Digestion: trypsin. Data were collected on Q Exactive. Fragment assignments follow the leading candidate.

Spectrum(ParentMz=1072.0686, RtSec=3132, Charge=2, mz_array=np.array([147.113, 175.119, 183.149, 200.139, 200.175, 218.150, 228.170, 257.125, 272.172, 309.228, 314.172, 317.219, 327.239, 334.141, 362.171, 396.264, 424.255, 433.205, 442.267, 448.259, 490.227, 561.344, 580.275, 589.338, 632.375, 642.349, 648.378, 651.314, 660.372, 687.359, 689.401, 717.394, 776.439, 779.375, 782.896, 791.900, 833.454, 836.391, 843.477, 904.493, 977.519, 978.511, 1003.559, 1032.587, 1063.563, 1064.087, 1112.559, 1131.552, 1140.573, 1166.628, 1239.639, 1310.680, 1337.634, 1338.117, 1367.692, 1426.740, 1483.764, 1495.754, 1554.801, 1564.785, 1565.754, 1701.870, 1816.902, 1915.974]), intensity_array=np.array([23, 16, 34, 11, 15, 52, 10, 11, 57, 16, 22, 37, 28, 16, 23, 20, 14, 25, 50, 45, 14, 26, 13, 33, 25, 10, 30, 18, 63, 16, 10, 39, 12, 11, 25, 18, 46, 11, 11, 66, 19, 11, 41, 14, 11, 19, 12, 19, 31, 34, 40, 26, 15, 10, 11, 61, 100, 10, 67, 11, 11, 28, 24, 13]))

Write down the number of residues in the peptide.
Its length is 20 residues.

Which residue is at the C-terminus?
K = lysine.

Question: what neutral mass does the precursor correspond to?
2142.123 Da, i.e. (m/z − 1.00728) × 2.

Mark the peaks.
* 147.113 = y1
* 200.139 = y2-H2O
* 200.175 = a2
* 218.150 = y2
* 228.170 = b2
* 257.125 = int AGQ
* 309.228 = b3-H2O
* 314.172 = int VVD
* 317.219 = y3
* 327.239 = b3
* 334.141 = int DFA
* 362.171 = int VDF
* 424.255 = b4-H2O
* 442.267 = b4
* 448.259 = y4
* 561.344 = y5
* 589.338 = b5
* 632.375 = a6
* 648.378 = y6
* 651.314 = int PYYVAG
* 660.372 = b6
* 689.401 = a7
* 717.394 = b7
* 776.439 = y7
* 782.896 = b15-H2O(2+)
* 791.900 = b15(2+)
* 833.454 = y8
* 904.493 = y9
* 977.519 = b9
* 1003.559 = y10
* 1063.563 = prec-NH3(2+)
* 1140.573 = b10
* 1166.628 = y11
* 1239.639 = b11
* 1310.680 = b12
* 1367.692 = b13
* 1426.740 = y13
* 1483.764 = y14
* 1495.754 = b14
* 1554.801 = y15
* 1564.785 = b15-H2O
* 1565.754 = b15-NH3
* 1701.870 = y16
* 1816.902 = y17
* 1915.974 = y18

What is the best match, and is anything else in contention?
- KVVDFAGPYYVAGQSIMVAK - very strong

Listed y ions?
y1, y2, y3, y4, y5, y6, y7, y8, y9, y10, y11, y13, y14, y15, y16, y17 and y18.